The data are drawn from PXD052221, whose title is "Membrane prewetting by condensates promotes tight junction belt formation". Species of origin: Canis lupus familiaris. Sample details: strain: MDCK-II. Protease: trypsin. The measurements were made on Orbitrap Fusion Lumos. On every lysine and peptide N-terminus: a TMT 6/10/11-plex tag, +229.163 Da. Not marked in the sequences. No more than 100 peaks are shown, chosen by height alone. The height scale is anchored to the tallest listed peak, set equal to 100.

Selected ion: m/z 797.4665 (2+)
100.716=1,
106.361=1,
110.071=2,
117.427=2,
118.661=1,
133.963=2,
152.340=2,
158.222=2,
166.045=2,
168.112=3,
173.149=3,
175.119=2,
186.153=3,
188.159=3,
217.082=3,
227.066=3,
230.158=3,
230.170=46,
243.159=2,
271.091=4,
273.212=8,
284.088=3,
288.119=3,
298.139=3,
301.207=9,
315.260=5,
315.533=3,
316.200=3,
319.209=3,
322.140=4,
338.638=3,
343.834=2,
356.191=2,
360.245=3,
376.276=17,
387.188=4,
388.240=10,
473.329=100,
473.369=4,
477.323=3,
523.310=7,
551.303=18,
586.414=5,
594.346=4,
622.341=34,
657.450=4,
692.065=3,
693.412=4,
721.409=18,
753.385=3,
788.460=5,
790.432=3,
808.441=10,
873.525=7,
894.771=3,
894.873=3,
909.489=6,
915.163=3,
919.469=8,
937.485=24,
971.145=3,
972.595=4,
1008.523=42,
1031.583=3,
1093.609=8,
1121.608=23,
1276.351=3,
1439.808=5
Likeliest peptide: ASYAVSEAIPK
Chance of being right: 0.99
Competing matches: nothing close
Calculated monoisotopic mass: 1592.9180 Da | Error: +0.3 ppm | Explained intensity: 81% | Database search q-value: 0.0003
Marked peaks:
y2	473.329
whole tag	230.170
b8	1008.523
b4	622.341
b7	937.485
b9	1121.608
b3	551.303
b5	721.409
y1	376.276
b6	808.441
b2	388.240
b1	301.207
a1	273.212
b7-H2O	919.469
a9	1093.609
a3	523.310
y6	873.525
a7	909.489
y3	586.414
p-H2O^2	788.460
y7	972.595
internal SYA	322.140
internal AVSE	387.188
a5	693.412
y4	657.450
a4	594.346
b6-H2O	790.432
a2	360.245
internal SE	217.082
internal SEA	288.119